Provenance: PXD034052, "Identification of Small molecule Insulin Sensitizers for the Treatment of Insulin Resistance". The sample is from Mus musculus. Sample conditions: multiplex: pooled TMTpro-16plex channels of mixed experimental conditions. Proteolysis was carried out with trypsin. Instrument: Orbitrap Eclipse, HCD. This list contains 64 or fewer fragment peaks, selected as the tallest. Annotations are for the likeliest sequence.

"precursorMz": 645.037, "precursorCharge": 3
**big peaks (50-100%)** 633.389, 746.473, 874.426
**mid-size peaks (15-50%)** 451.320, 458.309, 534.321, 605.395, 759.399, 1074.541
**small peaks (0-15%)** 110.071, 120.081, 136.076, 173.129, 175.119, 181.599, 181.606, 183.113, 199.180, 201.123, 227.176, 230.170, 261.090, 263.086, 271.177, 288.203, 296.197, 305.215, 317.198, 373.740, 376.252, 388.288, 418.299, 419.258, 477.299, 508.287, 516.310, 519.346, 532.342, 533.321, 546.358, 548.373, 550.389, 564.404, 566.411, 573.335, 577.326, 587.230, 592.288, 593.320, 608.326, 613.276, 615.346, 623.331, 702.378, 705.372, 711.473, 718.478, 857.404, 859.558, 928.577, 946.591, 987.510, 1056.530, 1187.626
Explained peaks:
175.119 y1 +R
288.203 y2 +I
458.309 y4 +GI
573.335 y5 +D
702.378 y6 +E
759.399 y7 +G
874.426 y8 +D
987.510 y9 +I
1074.541 y10 +S
1187.626 y11 +L
376.252 b1 +[TMTpro]-A
477.299 b2 +T
534.321 b3 +G
633.389 b4 +V
746.473 b5 +L
859.558 b6 +L
946.591 b7 +S
271.177 y2-NH3
857.404 y8-NH3
1056.530 y10-H2O
516.310 b3-H2O
928.577 b7-H2O
605.395 a4
718.478 a5
173.129 int(LS-CO)
183.113 int(LS-H2O)
199.180 int(LL-CO)
201.123 int(LS)
227.176 int(LL)
305.215 tag ion
Best match: [TMTpro]-ATGVLLSIDGEDGIIR
Confidence in the match: 99%
Molecular formula: C78[13C]7H146N20[15N]2O28; Monoisotopic mass: 1932.0852 Da; Backbone bonds with an ion: 14 of 15; Protein match: Transcription elongation factor SPT5 (Supt5h, O55201); Organism: Mus musculus; Observed mass: 1932.089 Da; Peptide ends: one end was not made by the enzyme; Residues the ladder does not order: G13-I14